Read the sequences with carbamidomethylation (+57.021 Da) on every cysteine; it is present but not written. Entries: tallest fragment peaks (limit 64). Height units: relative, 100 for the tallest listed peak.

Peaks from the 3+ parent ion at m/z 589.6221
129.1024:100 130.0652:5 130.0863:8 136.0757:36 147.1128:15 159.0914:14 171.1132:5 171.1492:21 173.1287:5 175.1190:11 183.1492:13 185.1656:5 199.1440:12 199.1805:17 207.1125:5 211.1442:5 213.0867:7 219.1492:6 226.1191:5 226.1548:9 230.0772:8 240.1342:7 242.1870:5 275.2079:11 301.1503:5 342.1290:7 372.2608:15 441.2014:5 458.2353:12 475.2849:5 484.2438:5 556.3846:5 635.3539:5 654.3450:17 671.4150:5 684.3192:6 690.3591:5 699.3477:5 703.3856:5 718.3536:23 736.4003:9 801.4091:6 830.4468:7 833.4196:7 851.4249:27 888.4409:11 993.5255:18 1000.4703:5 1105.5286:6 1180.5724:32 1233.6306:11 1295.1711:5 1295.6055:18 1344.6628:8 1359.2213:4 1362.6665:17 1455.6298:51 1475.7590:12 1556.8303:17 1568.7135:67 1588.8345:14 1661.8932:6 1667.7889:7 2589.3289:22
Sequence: VVLCDFAEEFPRER (50%); or VVICDFAEEFPRER (50%)
Marked peaks for the first candidate:
1568.7135	y12+
1455.6298	y11+
1180.5724	y9+
171.1492	a2+
1295.6055	y10+
199.1440	b2+
175.1190	y1+
1667.7889	y13+
833.4196	y6+

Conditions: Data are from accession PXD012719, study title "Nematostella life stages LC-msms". Sample origin: Nematostella vectensis. The sample was digested using trypsin. Analysis was carried out on Q Exactive. Fragment m/z values are singly charged equivalents where a charge could be assigned, and as recorded otherwise.